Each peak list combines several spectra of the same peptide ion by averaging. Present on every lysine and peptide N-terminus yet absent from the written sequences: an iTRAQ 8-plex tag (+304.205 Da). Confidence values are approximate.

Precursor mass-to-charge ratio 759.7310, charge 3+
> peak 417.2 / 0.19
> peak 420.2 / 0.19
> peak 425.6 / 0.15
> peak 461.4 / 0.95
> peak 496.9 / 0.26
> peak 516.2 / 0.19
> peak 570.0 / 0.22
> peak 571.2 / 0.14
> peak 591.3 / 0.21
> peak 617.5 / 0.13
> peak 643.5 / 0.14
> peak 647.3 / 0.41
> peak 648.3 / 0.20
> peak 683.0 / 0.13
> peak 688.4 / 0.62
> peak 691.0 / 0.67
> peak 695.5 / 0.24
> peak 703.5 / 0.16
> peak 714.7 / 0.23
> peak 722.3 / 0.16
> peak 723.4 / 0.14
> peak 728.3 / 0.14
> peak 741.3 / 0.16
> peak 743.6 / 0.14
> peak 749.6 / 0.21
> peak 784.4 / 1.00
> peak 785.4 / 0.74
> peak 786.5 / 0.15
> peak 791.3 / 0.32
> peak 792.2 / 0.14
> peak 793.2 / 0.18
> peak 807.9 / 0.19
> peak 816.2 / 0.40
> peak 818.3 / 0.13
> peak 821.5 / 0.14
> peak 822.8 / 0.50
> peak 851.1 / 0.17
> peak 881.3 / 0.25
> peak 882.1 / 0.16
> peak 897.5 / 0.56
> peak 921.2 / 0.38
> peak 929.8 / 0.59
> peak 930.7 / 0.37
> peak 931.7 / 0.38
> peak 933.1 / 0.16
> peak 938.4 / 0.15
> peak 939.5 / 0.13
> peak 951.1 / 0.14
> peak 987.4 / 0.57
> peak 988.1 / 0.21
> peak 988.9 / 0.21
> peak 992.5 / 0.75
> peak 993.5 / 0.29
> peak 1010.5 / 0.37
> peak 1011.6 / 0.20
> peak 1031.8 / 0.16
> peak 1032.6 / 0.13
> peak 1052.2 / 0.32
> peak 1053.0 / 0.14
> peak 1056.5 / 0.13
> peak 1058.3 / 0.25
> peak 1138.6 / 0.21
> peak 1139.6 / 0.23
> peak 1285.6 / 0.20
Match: DNGMQAAFQLLHMVLER (99%)
Explained intensity: 50%; Bond coverage: 14 of 16; Protein match: Stromal processing peptidase, chloroplastic (SPP, Q9FIH8); Location: 857-873; Species: Arabidopsis thaliana
Annotation: 417.2 [y3]; 420.2 [b1]; 496.9 [y8-H2O 2+ or b7 2+]; 516.2 [y4]; 570.0 [y9 2+]; 591.3 [b3]; 643.5 [y10 2+]; 647.3 [y5]; 648.3 [y5 13C]; 691.0 [b10 2+]; 714.7 [y12 2+]; 722.3 [b4]; 784.4 [y6]; 816.2 [b12 2+]; 881.3 [b13 2+]; 897.5 [y7]; 929.8 [y16 2+]; 987.4 [b15 2+]; 992.5 [b7]; 993.5 [b7 13C]; 1010.5 [y8]; 1011.6 [y8 13C]; 1052.2 [b16 2+]; 1138.6 [y9]; 1139.6 [b8]; 1285.6 [y10]

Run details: Sample: Arabidopsis thaliana. Note that fragmentation was by CID. Fragment m/z values are accurate only to about 0.5.